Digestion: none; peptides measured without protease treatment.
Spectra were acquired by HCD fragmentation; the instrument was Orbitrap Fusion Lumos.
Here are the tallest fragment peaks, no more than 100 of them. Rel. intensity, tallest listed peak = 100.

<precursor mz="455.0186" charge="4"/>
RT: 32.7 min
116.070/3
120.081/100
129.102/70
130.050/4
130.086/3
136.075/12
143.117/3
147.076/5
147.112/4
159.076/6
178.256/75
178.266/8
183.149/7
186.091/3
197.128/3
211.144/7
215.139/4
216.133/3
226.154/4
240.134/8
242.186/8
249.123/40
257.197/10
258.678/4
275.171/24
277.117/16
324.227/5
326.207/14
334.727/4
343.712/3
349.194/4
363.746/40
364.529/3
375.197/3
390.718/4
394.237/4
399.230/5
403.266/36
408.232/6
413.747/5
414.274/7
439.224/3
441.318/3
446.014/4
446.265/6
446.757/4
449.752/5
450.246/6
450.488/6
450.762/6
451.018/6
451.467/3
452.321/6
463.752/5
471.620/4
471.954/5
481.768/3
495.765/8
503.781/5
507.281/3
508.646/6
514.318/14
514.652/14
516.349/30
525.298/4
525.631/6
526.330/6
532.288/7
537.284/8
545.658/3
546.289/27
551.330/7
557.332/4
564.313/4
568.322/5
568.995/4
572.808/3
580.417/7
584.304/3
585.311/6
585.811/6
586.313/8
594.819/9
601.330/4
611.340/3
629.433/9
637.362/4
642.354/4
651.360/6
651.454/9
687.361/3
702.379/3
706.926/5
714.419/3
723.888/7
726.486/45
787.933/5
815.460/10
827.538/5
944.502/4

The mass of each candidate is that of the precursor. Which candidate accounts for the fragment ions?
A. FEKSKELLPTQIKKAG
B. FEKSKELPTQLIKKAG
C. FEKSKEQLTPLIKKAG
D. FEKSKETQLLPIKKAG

Selected: C, FEKSKEQLTPLIKKAG. Ion matches (b and y): 12 for A, 14 for B, 22 for C and 16 for D.

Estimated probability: 0.99
Identified fragments: 120.081 immonium F, 726.486 y7, 249.123 a2, 363.746 y7++, 403.266 y4, 516.349 y5, 546.289 b9++, 275.171 y3, 277.117 b2, 514.652 y14+++ 13C, 514.318 y14+++, 257.197 int(KK), 629.433 y6, 651.454 int(PLIKKA), 594.819 b10++, 537.284 b9-H2O++, 242.186 int(IK), 495.765 b8++, 586.313 b10-H2O++ 13C, 211.144 int(PL), 580.417 int(PLIKK), 183.149 int(PL-CO), 414.274 y8++, 651.360 b11++, 452.321 int(PLIK), 451.018 precursor-NH3++++ 13C, 585.811 b10-H2O++, 450.762 precursor-NH3++++, 526.330 y10-NH3++, 827.538 y8, 706.926 y13++, 471.954 y13+++ 13C, 147.076 y2, 324.227 int(PLI), 215.139 int(LT), 258.678 y5++, 557.332 y15+++, 471.620 y13+++, 642.354 b11-H2O++, 364.529 b9+++, 439.224 b7++, 441.318 int(IKKA), 197.128 int(LT-H2O), 216.133 int(KS), 375.197 b6++